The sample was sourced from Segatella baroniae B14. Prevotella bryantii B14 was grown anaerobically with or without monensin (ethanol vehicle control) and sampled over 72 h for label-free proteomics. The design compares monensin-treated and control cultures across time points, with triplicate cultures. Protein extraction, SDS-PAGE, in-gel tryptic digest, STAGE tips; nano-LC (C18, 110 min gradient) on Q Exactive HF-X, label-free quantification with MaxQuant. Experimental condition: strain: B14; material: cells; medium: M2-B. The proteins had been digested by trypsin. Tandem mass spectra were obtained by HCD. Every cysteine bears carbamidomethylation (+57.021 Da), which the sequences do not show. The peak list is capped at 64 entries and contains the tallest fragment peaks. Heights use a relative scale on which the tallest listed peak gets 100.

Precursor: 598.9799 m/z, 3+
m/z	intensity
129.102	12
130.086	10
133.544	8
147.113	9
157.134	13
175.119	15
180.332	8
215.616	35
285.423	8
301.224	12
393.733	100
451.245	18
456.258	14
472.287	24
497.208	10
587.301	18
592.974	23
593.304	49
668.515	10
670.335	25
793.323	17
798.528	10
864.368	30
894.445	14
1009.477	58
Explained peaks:
175.119: y1
472.287: y4
393.733: y7++
451.245: y8++
670.335: y12++
456.258: b4
894.445: b8
1009.477: b9
157.134: a2
592.974: p-H2O+++
593.304: p-H2O+++ iso1
Candidates, best first:
- ALRDHATEDGTRPVTR | 0.90
Chemical formula: C73H123N27O26 | Bond coverage: 5 of 15 | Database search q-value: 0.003 | Species: Segatella baroniae | Neutral mass: 1793.918 Da